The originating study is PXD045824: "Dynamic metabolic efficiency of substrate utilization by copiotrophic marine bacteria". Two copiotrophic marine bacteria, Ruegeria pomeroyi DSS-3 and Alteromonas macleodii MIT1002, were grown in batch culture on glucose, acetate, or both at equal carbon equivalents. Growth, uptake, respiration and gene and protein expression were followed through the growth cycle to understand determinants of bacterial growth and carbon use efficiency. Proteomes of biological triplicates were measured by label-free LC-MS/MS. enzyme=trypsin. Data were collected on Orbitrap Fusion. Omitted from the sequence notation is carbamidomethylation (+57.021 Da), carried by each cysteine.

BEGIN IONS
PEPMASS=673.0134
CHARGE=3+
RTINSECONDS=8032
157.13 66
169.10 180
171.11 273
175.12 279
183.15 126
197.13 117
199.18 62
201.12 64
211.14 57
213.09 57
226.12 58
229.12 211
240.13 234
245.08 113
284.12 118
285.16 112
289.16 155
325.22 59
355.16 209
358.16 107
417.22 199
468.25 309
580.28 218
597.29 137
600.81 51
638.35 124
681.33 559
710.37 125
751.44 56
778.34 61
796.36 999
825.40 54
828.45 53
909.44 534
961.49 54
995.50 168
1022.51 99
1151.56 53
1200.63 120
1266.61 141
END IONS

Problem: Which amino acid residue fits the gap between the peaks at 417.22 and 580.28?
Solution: Gap: 163.06 | Match: tyrosine (Y) | Residue mass: 163.06

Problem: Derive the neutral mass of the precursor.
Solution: 2016.018 Da = 3 × (m/z − 1.00728).

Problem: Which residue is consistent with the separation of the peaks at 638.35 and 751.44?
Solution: The residue mass of leucine or isoleucine (L/I) is 113.08, which matches the gap of 113.09.

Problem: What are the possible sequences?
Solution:
1. GLIDPAALDEIIDTYQNR, near certain

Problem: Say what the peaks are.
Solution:
* 169.10 = internal PA
* 171.11 = b2
* 175.12 = y1
* 201.12 = internal ID-CO
* 213.09 = internal DP
* 229.12 = internal ID
* 240.13 = internal PAA
* 245.08 = internal DE
* 284.12 = internal DPA
* 289.16 = y2
* 355.16 = internal DPAA
* 358.16 = internal LDE
* 417.22 = y3
* 468.25 = internal PAALD
* 580.28 = y4
* 597.29 = internal PAALDE
* 638.35 = b7
* 681.33 = y5
* 751.44 = b8
* 778.34 = y6-H2O
* 796.36 = y6
* 909.44 = y7
* 995.50 = b10
* 1151.56 = y9

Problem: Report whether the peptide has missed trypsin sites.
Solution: The peptide contains none.

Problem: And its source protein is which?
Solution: nitrile hydratase (nthA, Q5LTU8, Ruegeria pomeroyi), residues 32 to 49.

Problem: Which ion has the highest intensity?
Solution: m/z: 796.36 | Ion: y6 | Description: the last 6 residues (DTYQNR), charge 1+